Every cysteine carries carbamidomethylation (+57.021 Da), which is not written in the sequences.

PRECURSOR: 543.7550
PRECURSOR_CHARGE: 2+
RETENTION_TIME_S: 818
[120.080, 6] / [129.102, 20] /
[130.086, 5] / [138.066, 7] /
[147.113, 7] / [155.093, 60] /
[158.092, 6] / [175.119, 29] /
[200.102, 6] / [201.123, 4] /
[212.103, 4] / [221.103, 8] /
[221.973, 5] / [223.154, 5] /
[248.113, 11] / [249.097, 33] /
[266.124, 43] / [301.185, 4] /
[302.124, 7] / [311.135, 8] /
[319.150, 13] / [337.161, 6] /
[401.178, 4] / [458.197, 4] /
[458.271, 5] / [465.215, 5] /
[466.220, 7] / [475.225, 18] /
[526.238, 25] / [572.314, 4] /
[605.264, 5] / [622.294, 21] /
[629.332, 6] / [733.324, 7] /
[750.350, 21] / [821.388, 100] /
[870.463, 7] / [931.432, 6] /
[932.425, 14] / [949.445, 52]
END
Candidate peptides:
1. HQAQFGNER (confidence 99%)
Chemical formula: C45H67N17O15; Intensity explained: 68%; Backbone bonds with an ion: 6 of 8; Protein: Testis expressed gene 16 (Tex16, F6Z198); Residues: 507-515
What each peak is: 821.388 (y7) | 949.445 (y8) | 266.124 (b2) | 249.097 (b2-NH3) | 175.119 (y1) | 622.294 (y5) | 750.350 (y6) | 475.225 (y4) | 932.425 (y8-NH3) | 319.150 (b3-H2O) | 248.113 (b2-H2O) | 466.220 (y8-H2O++) | 733.324 (y6-NH3) | 158.092 (y1-NH3) | 931.432 (y8-H2O) | 200.102 (int(QA)) | 120.080 (imm F) | 337.161 (b3) | 605.264 (y5-NH3) | 465.215 (b4) | 401.178 (y3-NH3) | 458.197 (y4-NH3)

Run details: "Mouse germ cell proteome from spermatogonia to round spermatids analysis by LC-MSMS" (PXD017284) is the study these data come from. Sample species: Mus musculus. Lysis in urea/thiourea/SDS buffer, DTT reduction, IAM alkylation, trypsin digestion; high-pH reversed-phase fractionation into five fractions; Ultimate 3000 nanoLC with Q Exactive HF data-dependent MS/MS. Conditions of this sample: material: male germ cells; time: round spermatids; fraction: fraction 1. The digestion used trypsin. For these measurements the instrument was Q Exactive HF and fragmentation was done by HCD.